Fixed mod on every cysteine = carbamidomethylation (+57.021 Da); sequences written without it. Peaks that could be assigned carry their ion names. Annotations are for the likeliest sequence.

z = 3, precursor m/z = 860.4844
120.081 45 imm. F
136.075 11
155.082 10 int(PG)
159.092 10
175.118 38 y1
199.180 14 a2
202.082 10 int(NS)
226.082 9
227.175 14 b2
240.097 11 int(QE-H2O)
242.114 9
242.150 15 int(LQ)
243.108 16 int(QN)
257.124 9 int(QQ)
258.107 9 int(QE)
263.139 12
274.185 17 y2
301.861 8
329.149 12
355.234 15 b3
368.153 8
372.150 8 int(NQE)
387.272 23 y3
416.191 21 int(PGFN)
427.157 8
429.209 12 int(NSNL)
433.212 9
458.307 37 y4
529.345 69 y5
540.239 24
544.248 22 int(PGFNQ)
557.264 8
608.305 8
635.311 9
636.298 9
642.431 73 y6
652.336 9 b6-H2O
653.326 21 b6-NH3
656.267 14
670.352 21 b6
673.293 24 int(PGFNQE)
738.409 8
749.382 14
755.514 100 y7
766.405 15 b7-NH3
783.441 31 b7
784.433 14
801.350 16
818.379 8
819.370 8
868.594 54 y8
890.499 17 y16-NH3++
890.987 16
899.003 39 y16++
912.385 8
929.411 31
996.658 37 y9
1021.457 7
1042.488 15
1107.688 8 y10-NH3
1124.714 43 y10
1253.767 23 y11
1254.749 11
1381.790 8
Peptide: ILQNSNLPGFNQEQQLLLAALVR - confident
PTMs: none; Chemical formula: C115H191N33O34; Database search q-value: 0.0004; Precursor neutral mass: 2578.431 Da; Peptide ends: one end was not made by the enzyme; Order not shown by the fragments: N4-N6, P8-Q12

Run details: Digestion enzyme: trypsin. The instrument in this experiment was Q Exactive; ions were fragmented by HCD.